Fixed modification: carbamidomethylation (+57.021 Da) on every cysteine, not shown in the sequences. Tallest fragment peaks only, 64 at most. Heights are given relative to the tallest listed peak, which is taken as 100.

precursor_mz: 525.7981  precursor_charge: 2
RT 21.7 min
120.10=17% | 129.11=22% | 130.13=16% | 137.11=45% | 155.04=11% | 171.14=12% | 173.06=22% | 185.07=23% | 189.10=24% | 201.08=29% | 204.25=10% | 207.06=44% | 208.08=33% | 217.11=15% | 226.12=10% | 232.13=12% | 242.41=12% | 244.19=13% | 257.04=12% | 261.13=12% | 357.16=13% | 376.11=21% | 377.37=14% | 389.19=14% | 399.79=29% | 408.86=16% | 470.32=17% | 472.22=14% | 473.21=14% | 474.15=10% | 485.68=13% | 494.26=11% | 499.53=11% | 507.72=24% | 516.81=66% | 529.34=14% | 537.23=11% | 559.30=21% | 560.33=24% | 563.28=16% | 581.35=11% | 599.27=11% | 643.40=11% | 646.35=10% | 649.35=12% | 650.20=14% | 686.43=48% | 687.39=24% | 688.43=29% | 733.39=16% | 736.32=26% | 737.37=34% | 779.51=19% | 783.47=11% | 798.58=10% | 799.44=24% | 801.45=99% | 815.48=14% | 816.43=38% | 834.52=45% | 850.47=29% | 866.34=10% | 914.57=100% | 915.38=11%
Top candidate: K(+8.01)LDSELTAR(+10.01)
Confidence: confident, 99%
Competing matches: nothing close
Mods: a heavy SILAC label on K1 and a heavy SILAC label on R9
Formula: C31[13C]12H77N7[15N]6O16
Error: -1.8 ppm
Share of listed intensity explained: 33%
Backbone bonds with an ion: 7 of 8
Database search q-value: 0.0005
Protein match: Protein diaphanous homolog 1 (DIAPH1, O60610)
Location: 487-495
Protein's organism: Homo sapiens
Precursor neutral mass: 1049.582 Da
Order taken from the database: T7-A8
Annotated peaks: 185.07 y(1)+, 357.16 y(3)+, 470.32 y(4)+, 599.27 y(5)+, 686.43 y(6)+, 801.45 y(7)+, 914.57 y(8)+, 581.35 b(5)+, 866.34 b(8)+, 783.47 y(7)-H2O+, 232.13 b(2)-H2O+, 563.28 b(5)-H2O+, 516.81 p-H2O++, 687.39 y(6)+ 13C, 915.38 y(8)+ 13C

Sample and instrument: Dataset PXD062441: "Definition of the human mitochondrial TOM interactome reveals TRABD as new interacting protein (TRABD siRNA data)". The sample was prepared from Homo sapiens. Recorded for this sample: strain: HEK293 Flp-In T-REx; material: whole cell lysate; medium: SILAC DMEM high glucose with 10% dialyzed FBS; time: 72 h after siRNA transfection; silac mix: TRABD siRNA versus non-targeting siRNA. The peptides result from digestion with trypsin. The mass spectrometer used was Orbitrap Ascend, with HCD as the fragmentation method. The fragment scans are low resolution (about ±0.5 m/z).